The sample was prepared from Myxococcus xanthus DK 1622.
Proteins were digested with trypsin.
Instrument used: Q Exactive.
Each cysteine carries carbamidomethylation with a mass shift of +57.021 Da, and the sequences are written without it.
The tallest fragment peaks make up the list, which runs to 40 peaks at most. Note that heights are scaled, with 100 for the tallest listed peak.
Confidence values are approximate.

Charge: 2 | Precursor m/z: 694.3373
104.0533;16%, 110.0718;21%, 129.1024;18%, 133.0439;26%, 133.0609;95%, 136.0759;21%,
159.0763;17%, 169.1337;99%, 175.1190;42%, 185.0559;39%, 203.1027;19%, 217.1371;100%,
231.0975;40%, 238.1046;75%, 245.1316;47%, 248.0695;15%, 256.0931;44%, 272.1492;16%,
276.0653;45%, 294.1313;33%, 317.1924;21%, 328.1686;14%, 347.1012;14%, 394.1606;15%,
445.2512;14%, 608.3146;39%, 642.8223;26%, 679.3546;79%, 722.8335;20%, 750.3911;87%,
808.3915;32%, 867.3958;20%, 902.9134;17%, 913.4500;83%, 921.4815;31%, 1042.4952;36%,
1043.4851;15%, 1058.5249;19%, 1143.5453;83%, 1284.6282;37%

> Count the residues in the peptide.
12 residues in total.

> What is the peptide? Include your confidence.
LMTEYAAYQAAR
Conf.: 99%

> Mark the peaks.
104.0533 is Imm-M | 136.0759 is Imm-Y | 175.1190 is y1 | 203.1027 is TE-CO internal | 217.1371 is a2 | 231.0975 is TE internal | 245.1316 is b2 | 317.1924 is y3 | 328.1686 is b3-H2O | 394.1606 is TEY internal | 445.2512 is y4 | 608.3146 is y5 | 679.3546 is y6 | 750.3911 is y7 | 913.4500 is y8 | 1042.4952 is y9 | 1143.5453 is y10

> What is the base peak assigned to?
That peak, m/z 217.1371, is a2: the first 2 residues (LM), charge 1+, minus CO.

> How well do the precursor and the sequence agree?
The computed m/z is 694.3374; the error is therefore -0.1 ppm.

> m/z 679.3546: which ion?
It is y6 at m/z 679.3546: the last 6 residues (AYQAAR), charge 1+.

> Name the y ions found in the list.
y1, y3, y4, y5, y6, y7, y8, y9 and y10.